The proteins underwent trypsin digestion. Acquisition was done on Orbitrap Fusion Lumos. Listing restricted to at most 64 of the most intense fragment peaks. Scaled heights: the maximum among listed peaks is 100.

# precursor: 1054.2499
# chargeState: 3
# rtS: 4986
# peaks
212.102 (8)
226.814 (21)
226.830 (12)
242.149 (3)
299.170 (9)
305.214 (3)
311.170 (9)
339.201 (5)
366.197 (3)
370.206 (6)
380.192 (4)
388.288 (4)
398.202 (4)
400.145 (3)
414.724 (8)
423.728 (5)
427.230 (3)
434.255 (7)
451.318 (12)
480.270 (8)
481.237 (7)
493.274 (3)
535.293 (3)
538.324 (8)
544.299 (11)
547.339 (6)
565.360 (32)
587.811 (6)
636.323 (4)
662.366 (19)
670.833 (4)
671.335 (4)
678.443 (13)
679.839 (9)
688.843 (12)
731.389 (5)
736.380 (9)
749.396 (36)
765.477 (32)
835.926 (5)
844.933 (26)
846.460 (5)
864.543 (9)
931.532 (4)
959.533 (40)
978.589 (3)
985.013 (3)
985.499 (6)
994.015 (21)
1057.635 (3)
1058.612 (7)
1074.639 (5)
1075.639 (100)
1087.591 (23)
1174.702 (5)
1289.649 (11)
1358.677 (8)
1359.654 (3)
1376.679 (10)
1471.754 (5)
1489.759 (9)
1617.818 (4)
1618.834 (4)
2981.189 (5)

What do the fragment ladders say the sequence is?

Precursor m/z = 1054.2499, charge = 3+, neutral mass = 3159.728 Da.

The y-ion series, read from the C-terminus, with a start of 19.018 (water plus a proton):
y1 451.318: +432.300 = K(+304.21)
y2 565.360: +114.042 = N
y3 678.443: +113.083 = L/I
y4 765.477: +87.034 = S
y5 864.543: +99.066 = V
y6 978.589: +114.046 = N
y7 1075.639: +97.050 = P
y8 1174.702: +99.063 = V
Whole peptide (MH+) minus the last y ion: 1986.03 = an open gap

b fragments, read from the N-terminus, starting with one proton (1.007):
b1 434.255: +433.248 = E with the terminal +304.21
b2 547.339: +113.084 = L/I
b3 662.366: +115.027 = D
b4 749.396: +87.030 = S
b6 959.533: +210.137 = a mass that would fit L/I + P
b7 1087.591: +128.058 = Q
b9 1289.649: +202.058 = a mass that would fit A + M, or D + S
b10 1376.679: +87.030 = S
b11 1489.759: +113.080 = L/I
b12 1617.818: +128.059 = Q

Given the precursor mass, the b ion at 1617.818 and the y ion at 1174.702 break bonds that are 369.22 apart: an open gap

Sequence with mass gaps: [+304.2071]-ELDS[210.137 Da]Q[202.058 Da]SLQ[369.22 Da]VPNVSLNK[+304.2071]. Read L as L or I.

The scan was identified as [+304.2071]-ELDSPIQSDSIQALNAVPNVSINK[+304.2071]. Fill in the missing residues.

- PI: calculated 210.137, observed 210.137
- SD: calculated 202.059, observed 202.058
- ALNA: calculated 369.201, observed 369.22
Calculated mass 3159.727 Da; observed 3159.728 Da.

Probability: 99%
Fragment matches: [(212.102, "int(PN)"), (242.149, "int(IQ)"), (299.170, "int(ALN)"), (305.214, "cleaved tag"), (311.170, "int(VPN)"), (339.201, "int(PIQ)"), (370.206, "int(ALNA)"), (398.202, "int(PNVS)"), (427.230, "int(QALN)"), (434.255, "b1"), (451.318, "y1"), (538.324, "y7 2+"), (547.339, "b2"), (565.360, "y2"), (662.366, "b3"), (678.443, "y3"), (731.389, "b4-H2O"), (749.396, "b4"), (765.477, "y4"), (864.543, "y5"), (931.532, "a6"), (959.533, "b6"), (978.589, "y6"), (1057.635, "y7-H2O"), (1058.612, "y7-NH3"), (1075.639, "y7"), (1087.591, "b7"), (1174.702, "y8"), (1289.649, "b9"), (1358.677, "b10-H2O"), (1359.654, "b10-NH3"), (1376.679, "b10"), (1471.754, "b11-H2O"), (1489.759, "b11"), (1617.818, "b12"), (1618.834, "b12 M+1")]